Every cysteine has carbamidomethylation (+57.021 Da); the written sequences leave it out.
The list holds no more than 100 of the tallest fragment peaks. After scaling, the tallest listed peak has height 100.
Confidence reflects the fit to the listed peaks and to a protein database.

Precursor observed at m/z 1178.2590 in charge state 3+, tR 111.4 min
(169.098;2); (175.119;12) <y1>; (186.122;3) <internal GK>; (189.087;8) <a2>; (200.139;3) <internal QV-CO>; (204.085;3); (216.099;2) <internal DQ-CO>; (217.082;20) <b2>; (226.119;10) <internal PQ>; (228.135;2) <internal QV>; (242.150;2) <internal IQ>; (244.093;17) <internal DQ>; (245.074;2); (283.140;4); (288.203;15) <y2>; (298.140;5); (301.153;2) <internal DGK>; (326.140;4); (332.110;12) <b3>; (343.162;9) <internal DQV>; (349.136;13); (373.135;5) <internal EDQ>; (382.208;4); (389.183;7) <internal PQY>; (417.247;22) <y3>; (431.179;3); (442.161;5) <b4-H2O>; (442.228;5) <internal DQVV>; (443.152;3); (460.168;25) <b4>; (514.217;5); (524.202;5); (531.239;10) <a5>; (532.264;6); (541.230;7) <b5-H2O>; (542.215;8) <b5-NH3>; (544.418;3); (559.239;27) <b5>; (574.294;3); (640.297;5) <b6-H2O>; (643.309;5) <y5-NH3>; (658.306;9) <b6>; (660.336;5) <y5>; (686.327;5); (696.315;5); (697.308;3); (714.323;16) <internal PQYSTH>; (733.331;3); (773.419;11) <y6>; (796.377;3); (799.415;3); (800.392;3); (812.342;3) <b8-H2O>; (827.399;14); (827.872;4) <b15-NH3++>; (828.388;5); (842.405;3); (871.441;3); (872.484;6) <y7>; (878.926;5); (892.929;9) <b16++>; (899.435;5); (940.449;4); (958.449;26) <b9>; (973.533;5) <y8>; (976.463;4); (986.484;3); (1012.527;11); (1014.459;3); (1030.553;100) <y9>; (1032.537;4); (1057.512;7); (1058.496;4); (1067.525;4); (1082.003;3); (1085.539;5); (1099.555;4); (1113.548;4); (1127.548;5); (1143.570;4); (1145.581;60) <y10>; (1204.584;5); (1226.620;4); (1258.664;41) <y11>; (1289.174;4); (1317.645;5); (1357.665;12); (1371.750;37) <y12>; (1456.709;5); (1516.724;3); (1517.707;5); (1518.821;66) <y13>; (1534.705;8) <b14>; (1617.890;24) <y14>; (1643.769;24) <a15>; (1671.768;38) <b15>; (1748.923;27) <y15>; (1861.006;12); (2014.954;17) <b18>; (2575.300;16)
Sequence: SEDQVVDGKPQYSTHIMVFLIDGTVIQDELR - 99%
Modified residues: none | Matched intensity: 75% | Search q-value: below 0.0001 | Measured neutral mass: 3531.755 Da

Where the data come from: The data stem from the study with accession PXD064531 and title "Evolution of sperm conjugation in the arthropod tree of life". Sample details: organism: Cuerna striata; material: spermatostyles (pooled from several males); extract: SDS-PAGE gel slice, in-gel tryptic digest; fraction: gel slice 2. Digestion protease: trypsin. Acquisition was done on Orbitrap Fusion Lumos.